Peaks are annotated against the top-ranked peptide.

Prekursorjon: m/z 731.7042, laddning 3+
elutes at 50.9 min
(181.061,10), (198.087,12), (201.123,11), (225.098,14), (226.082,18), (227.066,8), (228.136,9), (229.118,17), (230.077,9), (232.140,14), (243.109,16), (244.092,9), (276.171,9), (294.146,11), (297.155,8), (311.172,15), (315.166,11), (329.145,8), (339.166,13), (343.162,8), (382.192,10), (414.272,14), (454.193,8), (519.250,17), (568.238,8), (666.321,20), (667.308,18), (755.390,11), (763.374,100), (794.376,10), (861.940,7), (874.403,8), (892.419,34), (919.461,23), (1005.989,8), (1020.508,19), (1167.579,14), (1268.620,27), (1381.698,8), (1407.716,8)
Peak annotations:
232.140,y2+
519.250,y5+
666.321,y6+
763.374,y7+
382.192,y7++
892.419,y8+
1020.508,y9+
1167.579,y10+
1268.620,y11+
1381.698,y12+
755.390,y13++
861.940,y15++
919.461,y16++
243.109,b2+
874.403,y8-H2O+
225.098,b2-H2O+
226.082,b2-NH3+
339.166,b3-NH3+
454.193,b4-NH3+
568.238,b5-NH3+
667.308,b6-NH3+
794.376,b7-H2O+
201.123,int(ID-CO)
228.136,int(NI)
229.118,int(ID)
230.077,int(DN)
276.171,int(FK)
329.145,int(DNV)
343.162,int(NID)
Putative peptide: QNIDNVQITFKEPFGTEGR
Estimated probability: 99%
Error: +2.1 ppm | Share of listed intensity explained: 81% | Bond coverage: 13 of 18 | Taxon: Verticillium dahliae | Measured neutral mass: 2192.091 Da | Stretches of unproven order: Q1-N2, N5-V6, G15-E17, G18-R19

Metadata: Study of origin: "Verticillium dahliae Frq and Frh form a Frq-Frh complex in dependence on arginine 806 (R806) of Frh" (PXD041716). Species: Verticillium dahliae JR2. Conditions of this sample: strain: JR2; material: mycelium; medium: simulated xylem medium (liquid); time: 2 days. Peptides were generated by digestion with trypsin. MS instrument: Q Exactive HF | fragmentation: HCD.